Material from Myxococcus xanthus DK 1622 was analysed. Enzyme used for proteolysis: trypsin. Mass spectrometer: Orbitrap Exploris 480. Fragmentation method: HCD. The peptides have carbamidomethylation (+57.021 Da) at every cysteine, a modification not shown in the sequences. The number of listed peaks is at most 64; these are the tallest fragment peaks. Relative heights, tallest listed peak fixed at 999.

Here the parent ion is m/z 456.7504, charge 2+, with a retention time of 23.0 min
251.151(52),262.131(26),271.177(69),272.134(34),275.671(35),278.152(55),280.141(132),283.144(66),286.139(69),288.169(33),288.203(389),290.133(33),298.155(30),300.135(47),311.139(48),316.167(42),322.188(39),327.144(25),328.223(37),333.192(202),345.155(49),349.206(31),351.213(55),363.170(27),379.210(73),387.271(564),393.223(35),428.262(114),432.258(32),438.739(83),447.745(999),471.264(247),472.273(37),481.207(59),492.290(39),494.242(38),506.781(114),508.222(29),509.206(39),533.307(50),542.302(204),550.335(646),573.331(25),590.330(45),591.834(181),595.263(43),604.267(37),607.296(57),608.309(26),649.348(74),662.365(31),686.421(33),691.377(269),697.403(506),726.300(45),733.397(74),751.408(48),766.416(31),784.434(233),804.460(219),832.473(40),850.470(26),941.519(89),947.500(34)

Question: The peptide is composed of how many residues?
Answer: 7 residues.

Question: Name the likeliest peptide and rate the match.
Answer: QSFYVLR
Certainty: 99%

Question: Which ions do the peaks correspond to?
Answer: 271.177 [y2-NH3] | 275.671 [y4^2] | 283.144 [FY-CO internal] | 288.203 [y2] | 311.139 [FY internal] | 345.155 [b3-H2O] | 349.206 [y5^2] | 363.170 [b3] | 387.271 [y3] | 447.745 [p-H2O^2] | 508.222 [b4-H2O] | 509.206 [b4-NH3] | 533.307 [y4-NH3] | 550.335 [y4] | 697.403 [y5] | 784.434 [y6]
Likely interfering peptide: ADVAAHITGTVWK [z=3] - 286.139 [b3] | 333.192 [y2] | 432.258 [y3] | 590.330 [y5] | 691.377 [y6] | 804.460 [y7] | 941.519 [y8]